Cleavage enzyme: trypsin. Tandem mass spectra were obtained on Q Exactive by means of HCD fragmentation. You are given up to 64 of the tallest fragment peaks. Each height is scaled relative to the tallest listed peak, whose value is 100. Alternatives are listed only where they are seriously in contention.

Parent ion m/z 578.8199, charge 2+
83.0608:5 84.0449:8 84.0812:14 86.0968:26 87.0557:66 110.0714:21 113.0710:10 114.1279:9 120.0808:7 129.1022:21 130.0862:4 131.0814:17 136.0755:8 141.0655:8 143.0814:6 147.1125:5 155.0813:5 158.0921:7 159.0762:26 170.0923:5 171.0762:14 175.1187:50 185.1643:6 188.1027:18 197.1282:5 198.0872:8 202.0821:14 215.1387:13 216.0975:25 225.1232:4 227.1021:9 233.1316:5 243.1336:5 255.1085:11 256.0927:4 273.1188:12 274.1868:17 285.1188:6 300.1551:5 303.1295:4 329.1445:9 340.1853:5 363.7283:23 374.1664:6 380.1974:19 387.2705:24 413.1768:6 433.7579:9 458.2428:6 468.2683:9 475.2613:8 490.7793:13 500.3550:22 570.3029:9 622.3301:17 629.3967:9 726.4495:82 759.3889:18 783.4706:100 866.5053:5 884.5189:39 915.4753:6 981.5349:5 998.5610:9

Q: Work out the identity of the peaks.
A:
- y7, 783.47
- y6, 726.45
- N immonium, 87.06
- y1, 175.12
- y8, 884.52
- b2, 159.08
- L/I immonium, 86.10
- internal NT, 216.10
- y3, 387.27
- y6++, 363.73
- y4, 500.36
- internal NT-CO, 188.10
- y2, 274.19
- a2, 131.08
- internal SN, 202.08
- y9-H2O++, 490.78
- internal EI-CO, 215.14
- b3, 273.12
- b3-H2O, 255.11
- y9, 998.56
- y5, 629.40
- y8-H2O++, 433.76
- precursor-NH3++, 570.30
- internal PE, 227.10
- internal NT-H2O, 198.09
- b2-H2O, 141.07
- E-H2O immonium, 84.04
- y1-NH3, 158.09
- b4, 374.17
- internal SNT-H2O, 285.12
- b5-H2O, 413.18
- internal PEI, 340.19
- y9-NH3, 981.53
- internal GP, 155.08
- internal EI, 243.13
- y8-H2O, 866.51
- internal EI-H2O, 225.12
- internal SNT, 303.13
- b3-NH3, 256.09

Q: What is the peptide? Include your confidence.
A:
1. ASNTGPEIIVR - 99%

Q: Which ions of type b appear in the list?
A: b2, b3 and b4.

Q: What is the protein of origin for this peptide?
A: Phosphomannomutase/phosphoglucomutase (PMM /PGM) (COPRO5265_0166, B5Y6Y9, Coprothermobacter proteolyticus), residues 418 to 428.

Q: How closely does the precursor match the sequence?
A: Theoretical m/z = 578.8197, thus error = +0.4 ppm.

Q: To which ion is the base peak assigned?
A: mz=783.4706; ion=y7; description=the last 7 residues (GPEIIVR), charge 1+